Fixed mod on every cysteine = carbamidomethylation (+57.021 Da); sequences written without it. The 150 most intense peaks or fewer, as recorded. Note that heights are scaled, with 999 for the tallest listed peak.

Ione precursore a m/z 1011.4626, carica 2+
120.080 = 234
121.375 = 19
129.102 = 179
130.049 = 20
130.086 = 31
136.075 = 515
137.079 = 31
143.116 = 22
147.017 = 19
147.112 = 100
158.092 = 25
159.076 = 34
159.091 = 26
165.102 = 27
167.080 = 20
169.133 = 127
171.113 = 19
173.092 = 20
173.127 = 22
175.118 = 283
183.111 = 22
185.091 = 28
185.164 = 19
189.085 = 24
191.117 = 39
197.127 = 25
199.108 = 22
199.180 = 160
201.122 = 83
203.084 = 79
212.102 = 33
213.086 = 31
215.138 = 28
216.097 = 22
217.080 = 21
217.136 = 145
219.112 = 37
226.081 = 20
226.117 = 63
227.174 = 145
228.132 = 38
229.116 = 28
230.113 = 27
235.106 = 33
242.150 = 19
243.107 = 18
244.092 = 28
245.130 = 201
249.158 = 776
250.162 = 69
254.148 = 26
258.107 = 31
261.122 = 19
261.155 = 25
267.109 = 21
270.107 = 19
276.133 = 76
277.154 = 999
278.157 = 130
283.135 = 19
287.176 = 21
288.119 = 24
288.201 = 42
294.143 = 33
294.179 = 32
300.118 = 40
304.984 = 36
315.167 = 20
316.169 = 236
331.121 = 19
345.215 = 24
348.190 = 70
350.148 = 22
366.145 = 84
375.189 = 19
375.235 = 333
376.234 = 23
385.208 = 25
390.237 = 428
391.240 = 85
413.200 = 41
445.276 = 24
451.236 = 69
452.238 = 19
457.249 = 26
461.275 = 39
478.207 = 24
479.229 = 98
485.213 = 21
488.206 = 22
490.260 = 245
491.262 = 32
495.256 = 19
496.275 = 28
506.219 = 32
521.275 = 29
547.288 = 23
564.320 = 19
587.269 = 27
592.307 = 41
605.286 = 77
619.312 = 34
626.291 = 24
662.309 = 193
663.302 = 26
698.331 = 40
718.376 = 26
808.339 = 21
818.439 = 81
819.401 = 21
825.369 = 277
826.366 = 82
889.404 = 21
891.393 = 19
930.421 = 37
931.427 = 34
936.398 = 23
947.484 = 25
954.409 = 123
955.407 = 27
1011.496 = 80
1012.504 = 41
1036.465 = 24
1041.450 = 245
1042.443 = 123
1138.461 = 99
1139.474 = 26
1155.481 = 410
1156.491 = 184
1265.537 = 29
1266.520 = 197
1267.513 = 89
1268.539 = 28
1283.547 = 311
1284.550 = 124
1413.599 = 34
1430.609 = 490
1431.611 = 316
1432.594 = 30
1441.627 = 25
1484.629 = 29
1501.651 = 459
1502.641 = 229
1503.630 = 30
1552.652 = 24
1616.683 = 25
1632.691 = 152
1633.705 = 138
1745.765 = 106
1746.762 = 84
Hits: {"YILMAFQNSEYGDDSIR": 0.99}
Formula: C89H132N22O30S
Theoretical neutral mass: 2020.9200 Da
Share of listed intensity explained: 75%
Cleavages seen: 15 of 16
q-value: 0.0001
Protein: PAX3- and PAX7-binding protein 1 (Paxbp1, P58501)
Protein positions: 809-825
Precursor neutral mass: 2020.911 Da
Labelled peaks:
277.15,b2+
249.16,a2+
136.08,immonium Y
1430.61,y12+
1501.65,y13+
390.24,b3+
1155.48,y10+
375.24,y3+
1431.61,y12+ isotope
1283.55,y11+
175.12,y1+
825.37,y7+
1041.45,y9+
490.26,y4+
316.17,internal LMA
120.08,immonium F
245.13,internal LM
1266.52,y11-NH3+
662.31,y6+
1156.49,y10+ isotope
199.18,internal IL-CO
1632.69,y14+
227.17,internal IL
217.14,internal LM-CO
1633.71,y14+ isotope
278.16,b2+ isotope
1284.55,y11+ isotope
954.41,y8+
1745.77,y15+
1138.46,y10-NH3+
1267.51,y11-NH3+ isotope
391.24,b3+ isotope
1746.76,y15+ isotope
201.12,internal SI
826.37,y7+ isotope
203.08,internal MA
605.29,y5+
276.13,internal FQ
250.16,a2+ isotope
288.20,y2+
592.31,b5+
191.12,internal AF-CO
219.11,internal AF
1413.60,y12-NH3+
491.26,y4+ isotope
137.08,immonium Y isotope
1484.63,y13-NH3+
521.28,b4+
1265.54,y11-H2O+
587.27,y5-H2O+
955.41,y8+ isotope
1139.47,y10-NH3+ isotope
158.09,y1-NH3+
478.21,internal MAFQ
189.09,internal SE-CO
936.40,y8-H2O+
183.11,internal SI-H2O
173.13,internal SI-CO
808.34,y7-NH3+
217.08,internal SE
331.12,internal NSE
564.32,a5+
243.11,internal QN

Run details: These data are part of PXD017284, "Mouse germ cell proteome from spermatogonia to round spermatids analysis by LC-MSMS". The sample under study is from Mus musculus. Lysis in urea/thiourea/SDS buffer, DTT reduction, IAM alkylation, trypsin digestion; high-pH reversed-phase fractionation into five fractions; Ultimate 3000 nanoLC with Q Exactive HF data-dependent MS/MS. Sample details: material: male germ cells; fraction: fraction 2. Cleaved with trypsin. Spectra from Q Exactive HF, fragmentation method HCD.